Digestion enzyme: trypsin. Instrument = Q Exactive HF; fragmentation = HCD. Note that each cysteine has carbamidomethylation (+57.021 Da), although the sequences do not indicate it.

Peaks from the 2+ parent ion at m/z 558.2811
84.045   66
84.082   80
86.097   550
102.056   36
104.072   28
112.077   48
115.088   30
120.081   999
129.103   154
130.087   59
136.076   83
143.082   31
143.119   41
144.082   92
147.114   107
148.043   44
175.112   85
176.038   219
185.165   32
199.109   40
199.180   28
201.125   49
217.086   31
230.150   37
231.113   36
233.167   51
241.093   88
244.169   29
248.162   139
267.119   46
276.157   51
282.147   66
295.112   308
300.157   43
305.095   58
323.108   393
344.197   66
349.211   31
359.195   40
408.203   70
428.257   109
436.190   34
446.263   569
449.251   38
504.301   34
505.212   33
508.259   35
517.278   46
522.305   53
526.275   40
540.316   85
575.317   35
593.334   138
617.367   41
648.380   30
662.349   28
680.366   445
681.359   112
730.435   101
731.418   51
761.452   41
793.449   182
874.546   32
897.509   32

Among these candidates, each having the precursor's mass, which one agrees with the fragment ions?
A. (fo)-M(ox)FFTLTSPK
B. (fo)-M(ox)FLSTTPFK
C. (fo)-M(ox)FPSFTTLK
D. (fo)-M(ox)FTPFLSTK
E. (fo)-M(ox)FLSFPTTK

(E)

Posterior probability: 90%
Peak identities:
ion	m/z
y1	147.11
y2	248.16
y3	349.21
y4	446.26
y5	593.33
y6	680.37
y7	793.45
b1	176.04
b2	323.11
b3	436.19
y1-H2O	129.10
y1-NH3	130.09
y2-H2O	230.15
y4-H2O	428.26
y5-H2O	575.32
y6-H2O	662.35
b2-H2O	305.10
b4-H2O	505.21
a1	148.04
a2	295.11
a3	408.20
internal PT	199.11
internal LS	201.13
internal PTT-H2O	282.15
internal PTT	300.16
imm. K-NH3	84.08
imm. L/I	86.10
imm. F	120.08